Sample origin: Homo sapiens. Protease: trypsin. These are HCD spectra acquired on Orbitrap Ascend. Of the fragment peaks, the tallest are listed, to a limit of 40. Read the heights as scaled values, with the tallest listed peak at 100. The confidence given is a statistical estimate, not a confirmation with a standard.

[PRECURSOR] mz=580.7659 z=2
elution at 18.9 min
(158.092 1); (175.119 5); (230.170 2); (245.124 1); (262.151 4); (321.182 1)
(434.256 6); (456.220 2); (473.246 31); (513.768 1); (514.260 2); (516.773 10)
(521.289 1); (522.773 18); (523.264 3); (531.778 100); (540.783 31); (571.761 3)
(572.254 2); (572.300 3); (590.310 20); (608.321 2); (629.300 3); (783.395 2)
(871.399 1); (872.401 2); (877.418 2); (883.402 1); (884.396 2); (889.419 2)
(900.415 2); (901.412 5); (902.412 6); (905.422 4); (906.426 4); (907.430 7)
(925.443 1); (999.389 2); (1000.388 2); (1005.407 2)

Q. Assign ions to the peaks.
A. 175.119 -> y(1), 262.151 -> y(2), 473.246 -> y(4), 434.256 -> b(1), 521.289 -> b(2), 158.092 -> y(1)-NH3, 245.124 -> y(2)-NH3, 456.220 -> y(4)-NH3, 629.300 -> y(6)-H3PO4, 590.310 -> b(3)-H3PO4, 531.778 -> precursor-H3PO4++, 571.761 -> precursor-H2O++, 572.254 -> precursor-NH3++

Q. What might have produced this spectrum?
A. [TMTpro]-ESS[Phospho]PNSR
Confidence: confident

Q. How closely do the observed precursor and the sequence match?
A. The calculated m/z equals 580.7670; accordingly, the error equals -2.0 ppm.